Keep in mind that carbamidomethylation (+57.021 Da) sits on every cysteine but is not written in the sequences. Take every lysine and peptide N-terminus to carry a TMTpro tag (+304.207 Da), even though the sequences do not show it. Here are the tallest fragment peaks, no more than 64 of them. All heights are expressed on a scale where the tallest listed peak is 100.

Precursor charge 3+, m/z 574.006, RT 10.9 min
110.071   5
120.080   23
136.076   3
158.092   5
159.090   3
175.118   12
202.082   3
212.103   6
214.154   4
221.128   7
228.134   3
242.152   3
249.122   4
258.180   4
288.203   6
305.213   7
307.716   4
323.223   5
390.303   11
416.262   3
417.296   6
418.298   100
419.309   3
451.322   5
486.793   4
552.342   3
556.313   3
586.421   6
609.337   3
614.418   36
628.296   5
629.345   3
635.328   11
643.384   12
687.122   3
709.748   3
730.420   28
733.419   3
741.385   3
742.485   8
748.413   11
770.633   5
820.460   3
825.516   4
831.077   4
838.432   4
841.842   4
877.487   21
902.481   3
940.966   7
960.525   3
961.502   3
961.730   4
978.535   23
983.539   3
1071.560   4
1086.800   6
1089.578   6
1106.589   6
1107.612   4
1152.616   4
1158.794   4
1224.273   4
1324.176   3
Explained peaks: 120.080 imm F; 158.092 y1-NH3; 175.118 y1; 202.082 internal SN; 221.128 internal TF-CO; 228.134 internal VQ; 249.122 internal TF; 288.203 y2; 305.213 intact tag; 390.303 a1; 416.262 y3; 418.298 b1; 586.421 a3; 614.418 b3; 643.384 y5; 730.420 y6; 742.485 b4; 825.516 b5-H2O; 877.487 y7; 960.525 y8-H2O; 961.502 y8-NH3; 978.535 y8; 1089.578 y9-NH3; 1106.589 y9
Candidate: IPVQTFSNLQIR, probability 0.99
Calculated mass: 1719.0004 Da | Explained intensity: 67% | Bond coverage: 9 of 11 | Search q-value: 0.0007 | Source protein: Glial fibrillary acidic protein (GFAP, P14136) | Residues: 379-390 | Peptide ends: one end was not made by the enzyme | Order not fixed by the main ion series: P2-V3, N8-L9

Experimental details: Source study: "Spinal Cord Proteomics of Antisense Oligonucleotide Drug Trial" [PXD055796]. Sample source (organism): Homo sapiens. Recorded for this sample: run type: fraction series; material: spinal cord tissue; extract: high-pH reversed-phase peptide fraction; fraction: 28. The enzyme used for digestion was trypsin. The mass spectrometer used was Orbitrap Astral, with HCD as the fragmentation method.